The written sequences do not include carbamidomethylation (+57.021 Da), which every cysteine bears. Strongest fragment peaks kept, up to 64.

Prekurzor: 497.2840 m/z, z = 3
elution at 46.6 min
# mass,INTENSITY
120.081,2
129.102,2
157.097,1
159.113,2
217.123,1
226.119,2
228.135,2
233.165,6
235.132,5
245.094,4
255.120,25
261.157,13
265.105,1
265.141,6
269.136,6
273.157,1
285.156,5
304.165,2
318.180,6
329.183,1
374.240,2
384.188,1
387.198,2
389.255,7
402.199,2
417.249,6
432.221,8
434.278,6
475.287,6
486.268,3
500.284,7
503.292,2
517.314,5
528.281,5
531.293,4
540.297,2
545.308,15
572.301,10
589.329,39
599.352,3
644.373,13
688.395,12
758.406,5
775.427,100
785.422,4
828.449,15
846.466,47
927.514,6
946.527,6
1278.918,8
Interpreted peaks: 374.240 is y3 | 475.287 is y4 | 589.329 is y5 | 688.395 is y6 | 775.427 is y7 | 846.466 is y8 | 261.157 is b2 | 318.180 is b3 | 417.249 is b4 | 545.308 is b5 | 644.373 is b6 | 129.102 is y1-H2O | 572.301 is y5-NH3 | 758.406 is y7-NH3 | 828.449 is y8-H2O | 927.514 is y9-H2O | 528.281 is b5-NH3 | 785.422 is b8-NH3 | 233.165 is a2 | 389.255 is a4 | 517.314 is a5 | 157.097 is internal GV | 228.135 is internal VQ | 285.156 is internal GVQ | 304.165 is internal FGV | 329.183 is internal NTL | 402.199 is internal SVNT | 432.221 is internal FGVQ | 120.081 is immonium F
Proposed sequence: IFGVQVASVNTLNK
Match probability: 99%
Calculated monoisotopic mass: 1488.8300 Da
Precursor mass error: +0.1 ppm
Cleavages seen: 10 of 13
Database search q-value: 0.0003
Protein: Large ribosomal subunit protein uL23 (rplW, A0AAI8ZK91)
Protein positions: 50-63
Organism: Clavibacter nebraskensis
Precursor neutral mass: 1488.830 Da

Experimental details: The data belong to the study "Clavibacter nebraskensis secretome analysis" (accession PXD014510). Taxonomy: Clavibacter nebraskensis NCPPB 2581. Sample details: material: bacterial secretome; strain: DOAB232 (weakly aggressive); medium: tomato xylem sap (non-host). Enzyme used for proteolysis: trypsin. MS/MS acquired on Q Exactive.